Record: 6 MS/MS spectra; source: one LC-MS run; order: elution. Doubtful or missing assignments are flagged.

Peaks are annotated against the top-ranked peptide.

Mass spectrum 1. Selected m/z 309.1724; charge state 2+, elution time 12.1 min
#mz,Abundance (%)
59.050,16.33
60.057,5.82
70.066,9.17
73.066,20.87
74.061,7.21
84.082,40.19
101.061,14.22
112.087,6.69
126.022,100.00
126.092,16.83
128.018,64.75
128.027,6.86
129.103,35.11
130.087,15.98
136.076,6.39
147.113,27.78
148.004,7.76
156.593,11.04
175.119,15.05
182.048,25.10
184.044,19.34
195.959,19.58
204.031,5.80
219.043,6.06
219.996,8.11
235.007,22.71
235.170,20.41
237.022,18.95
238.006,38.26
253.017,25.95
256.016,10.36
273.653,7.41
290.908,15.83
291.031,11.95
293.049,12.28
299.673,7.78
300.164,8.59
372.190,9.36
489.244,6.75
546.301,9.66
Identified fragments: -
Candidates, best first: no peptide assigned

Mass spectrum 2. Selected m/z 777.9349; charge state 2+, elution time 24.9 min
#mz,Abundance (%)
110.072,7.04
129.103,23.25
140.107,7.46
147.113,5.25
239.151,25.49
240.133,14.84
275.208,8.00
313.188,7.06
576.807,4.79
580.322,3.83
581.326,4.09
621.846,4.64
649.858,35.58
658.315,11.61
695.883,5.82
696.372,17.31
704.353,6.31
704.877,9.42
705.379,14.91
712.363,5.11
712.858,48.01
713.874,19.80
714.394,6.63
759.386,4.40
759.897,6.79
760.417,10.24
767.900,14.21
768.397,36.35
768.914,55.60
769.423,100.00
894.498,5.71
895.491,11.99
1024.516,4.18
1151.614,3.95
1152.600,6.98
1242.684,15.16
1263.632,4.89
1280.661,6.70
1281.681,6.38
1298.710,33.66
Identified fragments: -
Candidates, best first: no confident match

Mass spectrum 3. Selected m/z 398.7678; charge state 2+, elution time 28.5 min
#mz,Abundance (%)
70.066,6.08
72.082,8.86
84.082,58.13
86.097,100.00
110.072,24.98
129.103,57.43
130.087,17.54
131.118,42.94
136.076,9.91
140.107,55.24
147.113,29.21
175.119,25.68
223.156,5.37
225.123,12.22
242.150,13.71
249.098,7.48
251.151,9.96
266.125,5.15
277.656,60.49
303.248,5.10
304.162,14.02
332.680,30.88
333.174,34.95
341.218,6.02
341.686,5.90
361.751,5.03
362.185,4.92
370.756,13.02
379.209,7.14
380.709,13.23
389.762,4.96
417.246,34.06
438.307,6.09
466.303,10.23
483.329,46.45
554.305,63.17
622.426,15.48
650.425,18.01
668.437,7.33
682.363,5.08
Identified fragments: -
Candidates, best first: unknown

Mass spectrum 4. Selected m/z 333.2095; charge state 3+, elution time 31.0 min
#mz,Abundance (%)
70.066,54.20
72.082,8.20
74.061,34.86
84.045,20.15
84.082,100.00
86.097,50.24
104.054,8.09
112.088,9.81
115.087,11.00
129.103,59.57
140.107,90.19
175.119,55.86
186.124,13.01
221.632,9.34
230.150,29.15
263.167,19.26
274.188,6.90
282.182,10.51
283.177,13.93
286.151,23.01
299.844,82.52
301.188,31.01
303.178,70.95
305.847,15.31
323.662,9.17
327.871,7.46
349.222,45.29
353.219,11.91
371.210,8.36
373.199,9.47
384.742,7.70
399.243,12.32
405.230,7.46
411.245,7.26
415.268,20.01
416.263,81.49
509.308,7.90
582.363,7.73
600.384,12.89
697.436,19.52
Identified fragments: -
Candidates, best first: no peptide assigned

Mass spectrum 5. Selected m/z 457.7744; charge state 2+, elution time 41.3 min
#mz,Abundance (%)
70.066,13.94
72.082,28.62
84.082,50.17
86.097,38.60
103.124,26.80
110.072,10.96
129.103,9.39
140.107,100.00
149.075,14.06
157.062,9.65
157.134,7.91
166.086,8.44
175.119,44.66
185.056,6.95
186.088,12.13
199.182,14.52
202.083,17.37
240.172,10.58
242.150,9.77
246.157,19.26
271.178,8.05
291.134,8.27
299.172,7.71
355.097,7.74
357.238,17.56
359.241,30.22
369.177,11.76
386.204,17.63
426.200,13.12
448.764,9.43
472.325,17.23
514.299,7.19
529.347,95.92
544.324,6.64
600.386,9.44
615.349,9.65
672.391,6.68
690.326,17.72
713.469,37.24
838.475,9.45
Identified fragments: -
Candidates, best first: unknown

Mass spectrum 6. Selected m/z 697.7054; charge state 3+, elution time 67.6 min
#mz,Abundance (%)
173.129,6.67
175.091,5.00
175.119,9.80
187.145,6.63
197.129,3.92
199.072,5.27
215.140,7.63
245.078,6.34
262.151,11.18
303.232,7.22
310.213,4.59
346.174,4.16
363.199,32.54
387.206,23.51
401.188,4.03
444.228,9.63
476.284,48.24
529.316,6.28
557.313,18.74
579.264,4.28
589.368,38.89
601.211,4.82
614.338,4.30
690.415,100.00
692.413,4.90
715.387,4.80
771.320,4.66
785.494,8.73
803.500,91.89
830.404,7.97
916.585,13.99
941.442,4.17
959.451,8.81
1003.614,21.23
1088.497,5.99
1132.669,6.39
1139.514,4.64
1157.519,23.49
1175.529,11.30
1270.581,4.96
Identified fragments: -
Candidates, best first: none found

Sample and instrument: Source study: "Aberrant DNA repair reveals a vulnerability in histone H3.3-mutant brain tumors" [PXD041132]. Taxonomy: Homo sapiens. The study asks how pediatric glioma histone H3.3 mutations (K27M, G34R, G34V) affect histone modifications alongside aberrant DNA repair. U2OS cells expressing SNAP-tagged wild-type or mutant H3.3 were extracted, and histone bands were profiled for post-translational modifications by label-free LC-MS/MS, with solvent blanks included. The sample: strain: U2OS; material: cells (histone gel bands from total extract). Digest: trypsin. For these measurements the instrument was Q Exactive HF and fragmentation was done by HCD.